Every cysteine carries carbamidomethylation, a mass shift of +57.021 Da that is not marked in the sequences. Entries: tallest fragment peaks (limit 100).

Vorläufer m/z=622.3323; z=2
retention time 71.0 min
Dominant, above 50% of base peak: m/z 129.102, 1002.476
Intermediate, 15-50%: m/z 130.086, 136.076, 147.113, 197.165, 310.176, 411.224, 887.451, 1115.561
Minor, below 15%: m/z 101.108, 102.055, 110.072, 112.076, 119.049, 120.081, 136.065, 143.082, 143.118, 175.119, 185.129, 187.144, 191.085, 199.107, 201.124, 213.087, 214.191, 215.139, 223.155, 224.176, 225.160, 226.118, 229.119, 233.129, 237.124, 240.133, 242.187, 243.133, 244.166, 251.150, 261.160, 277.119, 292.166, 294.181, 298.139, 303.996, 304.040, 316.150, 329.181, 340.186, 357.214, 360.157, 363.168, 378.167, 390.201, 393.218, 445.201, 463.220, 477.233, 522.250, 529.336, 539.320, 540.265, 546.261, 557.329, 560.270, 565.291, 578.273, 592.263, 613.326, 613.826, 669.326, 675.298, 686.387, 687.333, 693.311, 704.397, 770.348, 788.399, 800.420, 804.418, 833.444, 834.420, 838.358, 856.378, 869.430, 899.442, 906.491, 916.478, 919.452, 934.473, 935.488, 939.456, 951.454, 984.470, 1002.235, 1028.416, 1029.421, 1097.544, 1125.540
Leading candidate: KIDSLFETYK
Posterior probability: 0.99
Modified residues: none
Molecular formula: C58H90N12O18
Calculated mass: 1242.6496 Da
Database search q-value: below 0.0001
From protein: Periplasmic protein (HCBAA847_2262, A0AAI8QHX2)
Protein positions: 132-141
Measured neutral mass: 1242.650 Da
Peak assignments:
a1: 101.11
imm. E: 102.06
imm. F: 120.08
y1-H2O: 129.10
y1-NH3: 130.09
imm. Y: 136.08
y1: 147.11
int. SL: 201.12
a2: 214.19
b2-H2O: 224.18
b2-NH3: 225.16
int. ID: 229.12
b2: 242.19
int. LF: 261.16
int. FE: 277.12
y2-H2O: 292.17
int. IDS-H2O: 298.14
y2: 310.18
int. IDS: 316.15
b3-NH3: 340.19
b3: 357.21
int. FET-H2O: 360.16
int. FET: 378.17
int. LFE: 390.20
y3: 411.22
int. DSLF: 463.22
int. SLFE: 477.23
a5: 529.34
b5-H2O: 539.32
y4: 540.27
b5: 557.33
p-H2O 2+: 613.33
y5-H2O: 669.33
b6-H2O: 686.39
y5: 687.33
b6: 704.40
y6: 800.42
b7: 833.44
y7: 887.45
b8-H2O: 916.48
y8-H2O: 984.47
y8: 1002.48
b9: 1097.54
y9: 1115.56

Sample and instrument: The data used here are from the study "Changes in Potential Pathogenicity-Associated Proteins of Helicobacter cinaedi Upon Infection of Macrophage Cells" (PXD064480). Organism(s): Helicobacter cinaedi CCUG 18818 = ATCC BAA-847. Experimental condition: strain: ATCC BAA-847. Proteolysis was carried out with trypsin. The instrument used was Q Exactive HF.